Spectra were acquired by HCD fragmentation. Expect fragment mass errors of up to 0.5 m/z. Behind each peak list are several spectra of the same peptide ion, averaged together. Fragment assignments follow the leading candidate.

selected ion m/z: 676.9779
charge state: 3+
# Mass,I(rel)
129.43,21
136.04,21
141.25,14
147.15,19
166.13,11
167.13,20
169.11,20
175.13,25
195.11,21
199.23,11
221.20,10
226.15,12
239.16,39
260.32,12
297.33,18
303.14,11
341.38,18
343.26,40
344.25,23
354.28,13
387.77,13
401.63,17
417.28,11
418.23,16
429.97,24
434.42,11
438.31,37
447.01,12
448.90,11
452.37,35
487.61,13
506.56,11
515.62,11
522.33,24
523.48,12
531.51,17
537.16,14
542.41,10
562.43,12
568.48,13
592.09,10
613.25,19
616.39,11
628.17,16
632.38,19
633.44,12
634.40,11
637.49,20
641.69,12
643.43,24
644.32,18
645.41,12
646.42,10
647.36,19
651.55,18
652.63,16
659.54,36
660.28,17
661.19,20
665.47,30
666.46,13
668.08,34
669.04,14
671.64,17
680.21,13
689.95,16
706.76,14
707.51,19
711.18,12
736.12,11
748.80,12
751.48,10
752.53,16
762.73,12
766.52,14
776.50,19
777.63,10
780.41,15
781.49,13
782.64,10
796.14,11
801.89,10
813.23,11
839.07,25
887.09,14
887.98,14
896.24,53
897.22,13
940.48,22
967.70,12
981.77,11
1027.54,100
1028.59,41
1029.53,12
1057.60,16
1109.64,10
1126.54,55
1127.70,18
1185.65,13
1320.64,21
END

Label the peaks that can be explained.
175.13 y1 +R
522.33 y4 +TFV
780.41 y6 +EE
940.48 y7 +C[+57.0215]
1027.54 y8 +S
1126.54 y9 +V
632.38 y10^2+ +H
1320.64 y11 +G
839.07 y14^2+ +DLQ
896.24 y15^2+ +N
239.16 b2 +TH
452.37 b8^2+
689.95 b12^2+
1028.59 y8 isotope
1127.70 y9 isotope

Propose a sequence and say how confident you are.
THNDLQGHVSC[+57.0215]EETFVR
Confidence: very strong, 99%
Competing matches: n/a

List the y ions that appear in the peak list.
y1, y4, y6, y7, y8, y9, y10, y11, y14 and y15.

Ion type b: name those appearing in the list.
b2, b8 and b12.

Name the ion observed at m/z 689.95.
For m/z 689.95, the assignment is b12^2+: the first 12 residues (THNDLQGHVSCE), charge 2+.